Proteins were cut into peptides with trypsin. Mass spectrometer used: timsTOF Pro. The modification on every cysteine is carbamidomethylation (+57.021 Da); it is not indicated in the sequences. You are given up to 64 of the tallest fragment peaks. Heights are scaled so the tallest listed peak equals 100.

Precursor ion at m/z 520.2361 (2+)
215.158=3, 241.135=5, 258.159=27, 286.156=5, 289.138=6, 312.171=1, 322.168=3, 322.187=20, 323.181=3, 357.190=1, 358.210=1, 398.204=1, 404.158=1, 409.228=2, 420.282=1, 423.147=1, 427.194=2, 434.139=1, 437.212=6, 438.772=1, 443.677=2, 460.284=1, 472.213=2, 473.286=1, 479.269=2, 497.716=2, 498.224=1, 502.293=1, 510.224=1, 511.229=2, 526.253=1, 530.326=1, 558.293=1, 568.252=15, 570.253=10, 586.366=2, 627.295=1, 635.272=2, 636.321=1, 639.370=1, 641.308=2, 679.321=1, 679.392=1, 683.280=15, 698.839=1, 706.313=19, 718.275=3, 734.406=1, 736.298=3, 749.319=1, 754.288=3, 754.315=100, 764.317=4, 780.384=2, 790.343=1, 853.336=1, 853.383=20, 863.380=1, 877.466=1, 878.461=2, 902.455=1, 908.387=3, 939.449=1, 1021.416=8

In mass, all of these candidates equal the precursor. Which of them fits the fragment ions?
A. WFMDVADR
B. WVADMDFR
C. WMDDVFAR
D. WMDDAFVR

B, that is, WVADMDFR. A count of matched b and y ions gives 3 for A, 10 for B, 2 for C and 2 for D.

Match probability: 99%
Peak identities: 258.159 is a2; 286.156 is b2; 322.187 is y2; 357.190 is b3; 427.194 is y7++; 437.212 is y3; 472.213 is b4; 511.229 is precursor-H2O++; 568.252 is y4; 683.280 is y5; 736.298 is y6-H2O; 754.315 is y6; 853.383 is y7